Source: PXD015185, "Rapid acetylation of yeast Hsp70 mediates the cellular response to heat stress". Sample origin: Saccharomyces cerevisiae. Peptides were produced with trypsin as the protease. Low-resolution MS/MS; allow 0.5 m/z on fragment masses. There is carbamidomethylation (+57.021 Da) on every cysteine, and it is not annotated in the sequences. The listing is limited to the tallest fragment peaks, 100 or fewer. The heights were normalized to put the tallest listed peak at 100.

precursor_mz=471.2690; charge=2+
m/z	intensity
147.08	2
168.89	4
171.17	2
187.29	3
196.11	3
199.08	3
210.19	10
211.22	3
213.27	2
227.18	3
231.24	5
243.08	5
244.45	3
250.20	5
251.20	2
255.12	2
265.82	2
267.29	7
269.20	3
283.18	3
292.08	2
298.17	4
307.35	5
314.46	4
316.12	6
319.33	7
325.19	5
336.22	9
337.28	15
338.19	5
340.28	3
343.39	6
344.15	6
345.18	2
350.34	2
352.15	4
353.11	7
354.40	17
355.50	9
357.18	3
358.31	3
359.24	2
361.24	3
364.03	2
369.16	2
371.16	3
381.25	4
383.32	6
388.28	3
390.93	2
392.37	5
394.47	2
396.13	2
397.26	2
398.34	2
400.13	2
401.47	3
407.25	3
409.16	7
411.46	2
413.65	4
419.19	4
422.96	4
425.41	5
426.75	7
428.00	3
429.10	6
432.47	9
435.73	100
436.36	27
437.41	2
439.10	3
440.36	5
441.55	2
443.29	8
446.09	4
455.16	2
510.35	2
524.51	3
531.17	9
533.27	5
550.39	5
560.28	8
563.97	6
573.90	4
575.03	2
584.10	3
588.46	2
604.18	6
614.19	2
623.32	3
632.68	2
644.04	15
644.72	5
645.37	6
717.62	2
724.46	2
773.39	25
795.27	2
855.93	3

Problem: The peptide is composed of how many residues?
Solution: 9 residues in total.

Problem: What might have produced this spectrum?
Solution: APELVLGDK, high

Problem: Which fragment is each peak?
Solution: y8++ (435.73), y7 (773.39), y5 (531.17), y4 (432.47), b3 (298.17), b6 (623.32), b5 (510.35), y1 (147.08)